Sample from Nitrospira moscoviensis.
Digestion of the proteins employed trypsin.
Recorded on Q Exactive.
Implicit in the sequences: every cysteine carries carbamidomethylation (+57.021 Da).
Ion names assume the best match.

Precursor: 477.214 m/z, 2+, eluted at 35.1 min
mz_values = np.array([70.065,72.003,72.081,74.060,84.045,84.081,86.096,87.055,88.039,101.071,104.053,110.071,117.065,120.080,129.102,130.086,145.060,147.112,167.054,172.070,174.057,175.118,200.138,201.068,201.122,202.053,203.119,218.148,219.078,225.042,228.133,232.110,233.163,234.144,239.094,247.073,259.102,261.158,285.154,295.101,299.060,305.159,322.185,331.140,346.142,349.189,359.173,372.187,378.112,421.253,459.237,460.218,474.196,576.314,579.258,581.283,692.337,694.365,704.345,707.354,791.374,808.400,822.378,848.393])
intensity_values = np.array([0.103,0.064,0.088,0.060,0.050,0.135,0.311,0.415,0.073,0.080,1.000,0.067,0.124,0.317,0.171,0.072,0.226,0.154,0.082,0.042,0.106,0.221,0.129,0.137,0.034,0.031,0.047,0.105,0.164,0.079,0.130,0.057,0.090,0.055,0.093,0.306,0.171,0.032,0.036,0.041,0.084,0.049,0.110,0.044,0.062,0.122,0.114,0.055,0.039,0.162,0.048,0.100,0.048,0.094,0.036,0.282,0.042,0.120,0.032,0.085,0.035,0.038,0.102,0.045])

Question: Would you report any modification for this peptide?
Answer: The answer is no.

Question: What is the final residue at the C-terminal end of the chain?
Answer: Lysine, symbol K.

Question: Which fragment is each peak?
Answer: 147.112 is y1 +K, 218.148 is y2 +A, 349.189 is y3 +M, 576.314 is y5 +VQ, 707.354 is y6 +M, 822.378 is y7 +D, 247.073 is b2 +MD, 378.112 is b3 +M, 129.102 is y1-H2O, 130.086 is y1-NH3, 200.138 is y2-H2O, 201.122 is y2-NH3, 459.237 is y4-H2O, 460.218 is y4-NH3, 219.078 is a2, 331.140 is int(QMA), 346.142 is int(DMV), 359.173 is int(MVQ), 474.196 is int(DMVQ), 72.081 is immonium V, 84.045 is immonium Q-NH3, 84.081 is immonium K-NH3, 88.039 is immonium D, 101.071 is immonium Q, 104.053 is immonium M

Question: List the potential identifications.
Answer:
* MDMVQMAK (prob. 99%)
Likely interfering peptide: SGNLCVFR, 2+, precursor 476.74. Ions: 145.060 is b2, 175.118 is y1, 259.102 is b3, 322.185 is y2, 372.187 is b4, 421.253 is y3, 581.283 is y4, 694.365 is y5